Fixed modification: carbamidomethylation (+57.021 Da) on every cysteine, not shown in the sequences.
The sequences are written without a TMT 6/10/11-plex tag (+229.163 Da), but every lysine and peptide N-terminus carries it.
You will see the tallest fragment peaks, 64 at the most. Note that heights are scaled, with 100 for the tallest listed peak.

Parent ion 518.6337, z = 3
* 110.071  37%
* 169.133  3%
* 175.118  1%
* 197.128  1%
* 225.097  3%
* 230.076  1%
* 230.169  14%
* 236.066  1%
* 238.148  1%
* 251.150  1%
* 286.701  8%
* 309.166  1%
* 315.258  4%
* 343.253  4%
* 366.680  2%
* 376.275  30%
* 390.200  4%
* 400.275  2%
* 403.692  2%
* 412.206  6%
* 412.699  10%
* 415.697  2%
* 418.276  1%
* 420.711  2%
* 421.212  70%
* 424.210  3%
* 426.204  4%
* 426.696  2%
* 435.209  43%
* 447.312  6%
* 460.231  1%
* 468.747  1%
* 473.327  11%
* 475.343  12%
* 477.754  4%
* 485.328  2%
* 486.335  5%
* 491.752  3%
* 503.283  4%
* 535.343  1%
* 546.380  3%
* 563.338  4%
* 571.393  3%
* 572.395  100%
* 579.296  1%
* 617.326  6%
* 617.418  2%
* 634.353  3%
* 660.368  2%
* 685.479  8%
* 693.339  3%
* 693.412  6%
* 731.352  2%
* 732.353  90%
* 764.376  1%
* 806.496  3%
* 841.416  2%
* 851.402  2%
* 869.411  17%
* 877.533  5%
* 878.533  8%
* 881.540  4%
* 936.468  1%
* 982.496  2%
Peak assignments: 110.071 = imm(H), 169.133 = internal-PV-CO, 197.128 = internal-PV, 230.076 = internal-ND, 230.169 = tag ion, 251.150 = internal-HL, 286.701 = y3 2+, 376.275 = y1, 390.200 = b1, 426.204 = b5-H2O 2+, 426.696 = b5-NH3 2+, 435.209 = b5 2+, 475.343 = y2, 491.752 = b6 2+, 503.283 = b2, 572.395 = y3, 617.326 = b3, 685.479 = y4, 732.353 = b4, 841.416 = a5, 851.402 = b5-H2O, 869.411 = b5, 982.496 = b6
Peptide call: CINDHLPVK
ID confidence: near certain
Not ruled out: none close
Formula: C63[13C]8H118N16[15N]2O18S
Theoretical neutral mass: 1552.8801 Da
Mass error: -0.6 ppm
Protein: ADP-ribosyl cyclase/cyclic ADP-ribose hydrolase (BST1, A0ABI7YJ19)
Location: 254-262
Measured neutral mass: 1552.879 Da

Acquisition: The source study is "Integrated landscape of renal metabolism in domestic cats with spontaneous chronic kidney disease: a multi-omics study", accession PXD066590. Species: Felis catus. Sample conditions: material: kidney cortex. Digestion was done with trypsin. Acquired on Orbitrap Fusion Lumos.